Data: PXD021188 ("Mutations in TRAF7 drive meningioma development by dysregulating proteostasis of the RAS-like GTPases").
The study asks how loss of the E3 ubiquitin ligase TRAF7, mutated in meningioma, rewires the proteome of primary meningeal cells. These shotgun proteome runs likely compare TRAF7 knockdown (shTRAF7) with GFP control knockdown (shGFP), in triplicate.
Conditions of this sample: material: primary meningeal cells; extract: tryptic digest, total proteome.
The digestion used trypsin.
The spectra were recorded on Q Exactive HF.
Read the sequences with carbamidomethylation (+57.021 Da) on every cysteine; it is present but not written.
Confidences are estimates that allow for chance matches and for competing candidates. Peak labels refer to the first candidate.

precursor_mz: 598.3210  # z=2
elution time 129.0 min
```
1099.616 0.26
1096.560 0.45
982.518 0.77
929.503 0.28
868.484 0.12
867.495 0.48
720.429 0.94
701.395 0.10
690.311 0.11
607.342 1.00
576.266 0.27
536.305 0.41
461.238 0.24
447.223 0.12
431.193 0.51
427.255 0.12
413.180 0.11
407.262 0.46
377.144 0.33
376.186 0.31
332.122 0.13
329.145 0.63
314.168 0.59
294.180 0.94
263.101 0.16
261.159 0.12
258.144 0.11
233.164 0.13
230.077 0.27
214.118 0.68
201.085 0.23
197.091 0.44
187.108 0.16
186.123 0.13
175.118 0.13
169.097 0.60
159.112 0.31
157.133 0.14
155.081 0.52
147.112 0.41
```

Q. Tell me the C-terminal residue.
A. That is lysine (K).

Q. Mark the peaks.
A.
y1 +K: 147.112
y2 +F: 294.180
y3 +I: 407.262
y4 +E: 536.305
y5 +A: 607.342
y6 +L: 720.429
y7 +F: 867.495
y8 +D: 982.518
y9 +N: 1096.560
b2 +VN: 214.118
b3 +D: 329.145
b2-NH3: 197.091
a2: 186.123
internal-AE: 201.085
internal-ND: 230.077
internal-FL-CO: 233.164
internal-FL: 261.159
internal-DF: 263.101
internal-LAE: 314.168
internal-DFL: 376.186
internal-NDF: 377.144
internal-LAEI: 427.255
internal-DFLA: 447.223
internal-FLAE: 461.238

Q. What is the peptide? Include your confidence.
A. VNDFLAEIFK (prob. 0.99)

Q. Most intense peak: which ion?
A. The signal at m/z 607.342 is annotated y5: the last 5 residues (AEIFK), charge 1+.

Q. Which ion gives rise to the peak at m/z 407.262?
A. m/z 407.262 represents y3, namely the last 3 residues (IFK), charge 1+.

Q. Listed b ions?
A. b2 and b3.

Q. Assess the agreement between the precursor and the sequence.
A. m/z calculated: 598.3215. Resulting error: -0.9 ppm.